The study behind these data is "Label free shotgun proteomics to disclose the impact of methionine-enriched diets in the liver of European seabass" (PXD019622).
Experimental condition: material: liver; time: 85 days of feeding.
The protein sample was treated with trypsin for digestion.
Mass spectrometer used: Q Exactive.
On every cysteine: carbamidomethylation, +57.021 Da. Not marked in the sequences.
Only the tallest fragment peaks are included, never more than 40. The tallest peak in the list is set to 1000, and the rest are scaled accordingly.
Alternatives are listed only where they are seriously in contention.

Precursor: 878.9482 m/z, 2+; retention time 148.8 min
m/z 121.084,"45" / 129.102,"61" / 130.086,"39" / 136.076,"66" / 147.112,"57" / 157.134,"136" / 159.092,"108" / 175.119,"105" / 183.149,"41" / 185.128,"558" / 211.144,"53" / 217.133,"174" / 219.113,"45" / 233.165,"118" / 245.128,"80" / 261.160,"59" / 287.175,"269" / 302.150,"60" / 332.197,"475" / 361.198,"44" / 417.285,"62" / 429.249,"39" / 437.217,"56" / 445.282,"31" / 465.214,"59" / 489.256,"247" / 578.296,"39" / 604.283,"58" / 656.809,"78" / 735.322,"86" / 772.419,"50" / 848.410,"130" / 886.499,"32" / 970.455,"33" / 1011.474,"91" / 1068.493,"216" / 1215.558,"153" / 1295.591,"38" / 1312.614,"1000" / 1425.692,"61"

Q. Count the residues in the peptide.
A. 14 residues long.

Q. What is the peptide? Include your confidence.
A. IAFLPFGYLMDQWR 0.99

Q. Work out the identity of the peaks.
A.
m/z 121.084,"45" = unknown / 129.102,"61" = unknown / 130.086,"39" = unknown / 136.076,"66" = immonium Y / 147.112,"57" = unknown / 157.134,"136" = a2 / 159.092,"108" = immonium W / 175.119,"105" = y1 / 183.149,"41" = int LP-CO / 185.128,"558" = b2 / 211.144,"53" = int LP / 217.133,"174" = int PF-CO / 219.113,"45" = int AF / 233.165,"118" = int FL-CO / 245.128,"80" = int PF / 261.160,"59" = int FL / 287.175,"269" = unknown / 302.150,"60" = int PFG / 332.197,"475" = b3 / 361.198,"44" = y2 / 417.285,"62" = a4 / 429.249,"39" = int AFLP / 437.217,"56" = unknown / 445.282,"31" = b4 / 465.214,"59" = int PFGY / 489.256,"247" = y3 / 578.296,"39" = int PFGYL / 604.283,"58" = y4 / 656.809,"78" = y10^2+ / 735.322,"86" = y5 / 772.419,"50" = unknown / 848.410,"130" = y6 / 886.499,"32" = unknown / 970.455,"33" = unknown / 1011.474,"91" = y7 / 1068.493,"216" = y8 / 1215.558,"153" = y9 / 1295.591,"38" = y10-NH3 / 1312.614,"1000" = y10 / 1425.692,"61" = y11

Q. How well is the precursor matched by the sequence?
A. Calculation gives m/z 878.9476, hence an error of +0.7 ppm.

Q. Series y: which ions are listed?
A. y1, y2, y3, y4, y5, y6, y7, y8, y9, y10 and y11.

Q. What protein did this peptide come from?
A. Angiotensin-converting enzyme (ace, A0A8C4INC1), residues 1099 to 1112.